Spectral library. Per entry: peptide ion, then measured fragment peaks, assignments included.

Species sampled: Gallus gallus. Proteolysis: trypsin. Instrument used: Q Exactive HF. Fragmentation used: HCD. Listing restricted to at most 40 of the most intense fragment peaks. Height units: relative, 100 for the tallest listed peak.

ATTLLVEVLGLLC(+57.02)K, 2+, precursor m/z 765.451
120.081  100
129.102  28 y1-H2O
130.086  11 y1-NH3
136.076  78
143.118  12
147.113  21 y1
155.081  9 b2-H2O
169.097  12
171.113  9
175.119  15
179.049  13
183.149  15
185.165  10
187.144  13
193.097  20
197.129  10
199.180  12
201.123  10
211.145  10
212.103  14
215.139  14
227.176  10
228.134  10
237.135  28
238.117  16
256.129  26 b3-H2O
284.199  10 int LGL
288.083  13
307.144  18 y2
359.120  11
369.213  13 b4-H2O
420.228  12 y3
590.333  16 y5
703.424  9 y6
747.373  10
748.361  10
802.495  9
931.528  17 y8
1030.597  17 y9
1143.677  10 y10
Certainty: 0.99

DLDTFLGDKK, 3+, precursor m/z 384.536
120.081  100 immonium F
126.055  4
129.102  39 y1-H2O
130.086  6 y1-NH3
136.076  6
138.091  3
141.102  9
143.118  4
144.065  15
147.113  10 y1
155.118  5
156.102  5
171.077  3
175.120  4
177.103  3
183.113  9
184.097  4
185.165  4
189.087  17 int DT-CO
199.072  3 int DT-H2O
201.123  100 a2
203.122  4
217.082  8 int DT
221.129  12
226.119  4
228.626  4
228.653  3
229.117  8 b2
233.166  9 int FL-CO
244.129  2 int DK
257.196  3 y2-H2O
261.158  3 int FL
275.208  13 y2
283.142  4
322.188  4
344.146  2 b3
346.140  6
447.257  12 y4
560.339  11 y5
707.410  5 y6
Certainty: 0.99